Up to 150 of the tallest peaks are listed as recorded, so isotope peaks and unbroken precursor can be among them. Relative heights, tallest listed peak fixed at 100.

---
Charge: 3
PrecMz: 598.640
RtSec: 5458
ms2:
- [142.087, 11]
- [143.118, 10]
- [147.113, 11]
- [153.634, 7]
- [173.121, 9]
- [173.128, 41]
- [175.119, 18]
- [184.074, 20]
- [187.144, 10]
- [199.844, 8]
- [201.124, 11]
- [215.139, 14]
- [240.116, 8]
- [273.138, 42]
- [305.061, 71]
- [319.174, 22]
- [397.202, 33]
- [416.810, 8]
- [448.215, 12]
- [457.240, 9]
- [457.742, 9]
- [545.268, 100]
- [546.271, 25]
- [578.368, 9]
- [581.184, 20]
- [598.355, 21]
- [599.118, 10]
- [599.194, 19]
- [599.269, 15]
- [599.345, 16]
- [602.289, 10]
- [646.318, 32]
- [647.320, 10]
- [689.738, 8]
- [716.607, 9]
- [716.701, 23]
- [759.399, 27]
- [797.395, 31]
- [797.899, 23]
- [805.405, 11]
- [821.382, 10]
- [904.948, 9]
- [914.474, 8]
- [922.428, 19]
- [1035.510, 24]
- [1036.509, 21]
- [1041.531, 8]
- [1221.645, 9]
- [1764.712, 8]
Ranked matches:
  SLNNQIETLLTPEGSR, carrying a sodium ion in place of a proton (+21.982 Da) at an undetermined site (confidence 90%)
Protein: Collagen alpha-2(I) chain (Col1a2, Q01149) | Residues: 1147-1162
Assigned peaks:
173.128,a2
175.119,y1
187.144,int. TL-CO
201.124,b2
215.139,int. TL
273.138,y5²⁺
319.174,y3
448.215,y4
545.268,y5
546.271,y5 isotope
646.318,y6
647.320,y6 isotope
759.399,y7
797.395,y14²⁺
797.899,y14²⁺ isotope
821.382,b7
922.428,b8
1035.510,b9
1036.509,b9 isotope

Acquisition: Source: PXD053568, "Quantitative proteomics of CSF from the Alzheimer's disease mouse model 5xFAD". The sample was obtained from Mus musculus. The study tests how amyloid pathology in the 5xFAD Alzheimer's disease mouse model changes the cerebrospinal fluid proteome, using an improved CSF collection method. CSF from 7-month-old 5xFAD mice and wild-type littermates (n = 5 each) was analysed by label-free LC-MS/MS with both data-dependent and data-independent acquisition. 5 µL CSF digested with LysC/trypsin in ammonium bicarbonate with deoxycholate, reduced and alkylated, STAGE-tip C18 desalting; EASY-nLC 1000, 120 min gradient, Q Exactive HF, DDA and DIA; label-free quantification. Digest: trypsin. Acquired on Q Exactive HF with HCD.